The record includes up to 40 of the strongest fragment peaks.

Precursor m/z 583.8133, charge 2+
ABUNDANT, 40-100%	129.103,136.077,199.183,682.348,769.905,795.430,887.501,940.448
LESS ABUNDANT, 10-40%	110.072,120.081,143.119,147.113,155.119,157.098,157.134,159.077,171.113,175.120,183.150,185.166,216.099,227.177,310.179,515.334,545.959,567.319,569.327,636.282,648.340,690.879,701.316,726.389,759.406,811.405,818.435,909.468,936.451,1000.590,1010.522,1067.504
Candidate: GVTNIN(+0.98)SGIYK (very high)
Mods: deamidation on N6; Chemical formula: C51H83N13O18; Mass error: +12.1 ppm; Share of listed intensity explained: 35%; Stretches of unproven order: G1-V2, S7-I9
Ion assignments:
129.103  a2
136.077  imm(Y)
147.113  y1
157.098  b2
310.179  y2
567.319  y5
682.348  y6
795.430  y7
909.468  y8
1010.522  y9

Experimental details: Digestion protease: trypsin. Instrument used: Orbitrap Fusion Lumos. Fragmentation used: HCD.